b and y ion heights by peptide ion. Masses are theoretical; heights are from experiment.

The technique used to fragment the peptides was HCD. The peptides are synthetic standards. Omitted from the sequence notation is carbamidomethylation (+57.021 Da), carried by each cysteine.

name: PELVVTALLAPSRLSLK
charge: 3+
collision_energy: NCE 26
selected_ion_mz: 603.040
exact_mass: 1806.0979
147.113, 9 "y1"
227.103, 45 "b2"
340.187, 18 "b3"
400.753, 9 "y7(2+)"
436.272, 9 "y8(2+)"
439.255, 14 "b4"
492.814, 9 "y9(2+)"
538.324, 5 "b5"
635.398, 27 "y12(2+)"
684.932, 45 "y13(2+)"
710.408, 9 "b7"
734.466, 41 "y14(2+)"
791.009, 100 "y15(2+)"
800.499, 36 "y7"
823.492, 18 "b8"
855.530, 32 "y16(2+)"
871.536, 18 "y8"
984.620, 14 "y9"

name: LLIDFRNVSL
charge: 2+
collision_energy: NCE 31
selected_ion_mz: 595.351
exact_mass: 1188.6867
132.102, 26 "y1"
219.134, 35 "y2"
227.175, 9 "b2"
455.286, 6 "b4"
486.287, 3 "b8(2+)"
588.346, 13 "y5"
735.415, 100 "y6"
758.456, 4 "b6"
872.499, 13 "b7"
971.567, 21 "b8"
1058.599, 9 "b9"

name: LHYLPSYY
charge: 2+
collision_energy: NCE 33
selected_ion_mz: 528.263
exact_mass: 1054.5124
182.081, 81 "y1"
251.150, 37 "b2"
345.145, 18 "y2"
414.214, 100 "b3"
527.298, 47 "b4"
529.229, 6 "y4"
624.350, 2 "b5"
711.382, 17 "b6"
874.446, 8 "b7"

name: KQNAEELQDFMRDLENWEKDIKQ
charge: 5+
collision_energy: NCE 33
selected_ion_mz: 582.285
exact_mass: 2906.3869
147.076, 26 "y1"
257.161, 10 "b2"
275.171, 18 "y2"
286.145, 14 "b5(2+)"
350.667, 9 "b6(2+)"
371.204, 27 "b3"
388.255, 22 "y3"
407.209, 3 "b7(2+)"
442.241, 49 "b4"
473.753, 4 "y7(2+)"
503.282, 8 "y4"
530.775, 9 "y8(2+)"
568.951, 3 "y13(3+)"
571.283, 47 "b5"
617.973, 13 "y14(3+)"
631.377, 14 "y5"
656.316, 43 "y15(3+)"
699.002, 45 "y16(3+)"
700.326, 100 "b6"
736.697, 10 "y17(3+)"
760.420, 13 "y6"
813.410, 13 "b7"
926.457, 8 "y14(2+)"
946.499, 4 "y7"
983.970, 11 "y15(2+)"
1047.999, 4 "y16(2+)"

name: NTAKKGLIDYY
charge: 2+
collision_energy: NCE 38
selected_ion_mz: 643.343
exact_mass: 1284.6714
182.081, 100 "y1"
216.098, 70 "b2"
287.135, 19 "b3"
345.145, 50 "y2"
415.230, 5 "b4"
471.274, 13 "b9(2+)"
543.325, 9 "b5"
600.346, 16 "b6"
713.430, 29 "b7"
826.515, 14 "b8"
871.456, 12 "y7"
941.541, 18 "b9"
999.551, 12 "y8"
1070.588, 7 "y9"

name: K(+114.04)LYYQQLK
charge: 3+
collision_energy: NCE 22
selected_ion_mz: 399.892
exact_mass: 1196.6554
147.113, 7 "y1"
258.661, 2 "y4(2+)"
260.150, 2 "b3(2+)"
260.197, 5 "y2"
340.192, 22 "y5(2+)"
356.229, 51 "b2"
388.255, 13 "y3"
405.711, 2 "b5(2+)"
421.724, 23 "y6(2+)"
469.740, 2 "b6(2+)"
516.314, 39 "y4"
519.293, 44 "b3"
679.377, 100 "y5"
682.356, 7 "b4"
810.414, 2 "b5"
842.441, 22 "y6"
938.473, 2 "b6"

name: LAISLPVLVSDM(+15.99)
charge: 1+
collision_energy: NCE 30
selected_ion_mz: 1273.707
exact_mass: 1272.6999
166.053, 13 "y1"
185.128, 11 "b2"
281.080, 14 "y2"
298.213, 10 "b3"
368.112, 29 "y3"
385.245, 54 "b4"
467.181, 30 "y4"
498.329, 23 "b5"
580.265, 36 "y5"
694.450, 16 "b7"
776.386, 100 "y7"
889.470, 10 "y8"

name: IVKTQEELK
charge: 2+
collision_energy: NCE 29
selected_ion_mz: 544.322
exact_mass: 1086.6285
147.113, 43 "y1"
213.160, 2 "b2"
260.197, 52 "y2"
341.255, 23 "b3"
389.239, 10 "y3"
414.727, 2 "b7(2+)"
442.302, 2 "b4"
518.282, 16 "y4"
570.361, 2 "b5"
646.341, 19 "y5"
699.404, 8 "b6"
747.388, 100 "y6"
828.446, 51 "b7"
941.530, 29 "b8"

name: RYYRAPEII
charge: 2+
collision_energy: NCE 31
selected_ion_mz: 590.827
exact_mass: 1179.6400
132.102, 12 "y1"
245.186, 17 "y2"
320.172, 21 "b2"
355.690, 12 "b5(2+)"
468.738, 100 "b7(2+)"
471.281, 13 "y4"
483.235, 3 "b3"
525.280, 18 "b8(2+)"
542.318, 4 "y5"
639.336, 7 "b4"
710.373, 4 "b5"
861.483, 8 "y7"
1024.546, 32 "y8"

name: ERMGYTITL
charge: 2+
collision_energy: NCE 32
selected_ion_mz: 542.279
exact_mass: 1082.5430
132.102, 33 "y1"
233.150, 100 "y2"
286.151, 4 "b2"
369.666, 4 "b6(2+)"
417.191, 3 "b3"
474.213, 3 "b4"
476.731, 12 "b8(2+)"
637.276, 17 "b5"
738.324, 88 "b6"
851.408, 86 "b7"
952.456, 22 "b8"

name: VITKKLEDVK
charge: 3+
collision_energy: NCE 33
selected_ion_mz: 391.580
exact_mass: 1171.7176
147.113, 83 "y1"
213.160, 11 "b2"
246.181, 100 "y2"
361.208, 11 "y3"
430.266, 9 "y7(2+)"
480.790, 31 "y8(2+)"
490.251, 20 "y4"
537.332, 9 "y9(2+)"
603.335, 48 "y5"
731.430, 75 "y6"
859.525, 16 "y7"
927.551, 4 "b8"
960.572, 9 "y8"

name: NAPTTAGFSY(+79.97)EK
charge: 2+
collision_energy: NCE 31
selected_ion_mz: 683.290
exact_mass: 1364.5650
147.113, 9 "y1"
186.087, 18 "b2"
276.155, 2 "y2"
283.140, 7 "b3"
491.700, 2 "y8(2+)"
519.185, 9 "y3"
556.273, 1 "b6"
590.750, 100 "y10(2+)"
606.217, 22 "y4"
626.268, 4 "y11(2+)"
753.286, 16 "y5"
810.307, 66 "y6"
881.344, 42 "y7"
982.392, 58 "y8"
1083.439, 30 "y9"
1180.492, 53 "y10"